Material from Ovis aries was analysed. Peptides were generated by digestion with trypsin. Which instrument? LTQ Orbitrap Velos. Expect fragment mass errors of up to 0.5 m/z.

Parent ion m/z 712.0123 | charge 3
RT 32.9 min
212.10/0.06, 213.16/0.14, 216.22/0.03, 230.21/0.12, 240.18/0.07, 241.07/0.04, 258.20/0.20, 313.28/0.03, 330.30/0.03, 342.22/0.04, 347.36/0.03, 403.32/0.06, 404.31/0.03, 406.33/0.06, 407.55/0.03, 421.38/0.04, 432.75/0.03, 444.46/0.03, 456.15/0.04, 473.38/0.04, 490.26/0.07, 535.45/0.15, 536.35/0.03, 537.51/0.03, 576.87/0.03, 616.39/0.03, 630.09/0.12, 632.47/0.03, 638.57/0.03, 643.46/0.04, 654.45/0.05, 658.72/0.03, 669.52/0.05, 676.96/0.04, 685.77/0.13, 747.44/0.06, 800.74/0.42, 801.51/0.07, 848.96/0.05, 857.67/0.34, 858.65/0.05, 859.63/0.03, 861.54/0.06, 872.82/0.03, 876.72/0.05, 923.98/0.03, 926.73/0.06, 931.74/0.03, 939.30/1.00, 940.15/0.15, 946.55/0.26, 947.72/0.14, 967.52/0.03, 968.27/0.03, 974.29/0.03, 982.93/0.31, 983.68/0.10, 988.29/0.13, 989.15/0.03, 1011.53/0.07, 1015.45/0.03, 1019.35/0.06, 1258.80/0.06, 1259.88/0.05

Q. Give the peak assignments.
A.
- 230.21: a2 or y2-H2O
- 240.18: b2-H2O
- 258.20: b2
- 403.32: b3-H2O
- 406.33: y4
- 421.38: b3
- 535.45: y5
- 536.35: y5 isotope
- 630.09: y12²⁺
- 632.47: b5
- 643.46: b11²⁺
- 685.77: y13-H2O²⁺ or y13-NH3²⁺
- 747.44: b6
- 800.74: y15²⁺ or b14²⁺
- 857.67: y16²⁺
- 939.30: y17²⁺
- 946.55: y9
- 947.72: y9 isotope
- 982.93: y18²⁺
- 1258.80: y12
- 1259.88: y12 isotope

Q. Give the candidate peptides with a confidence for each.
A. {"[Carbamidomethyl]-ISYNPDEPSKPSNIESATK": "85%"}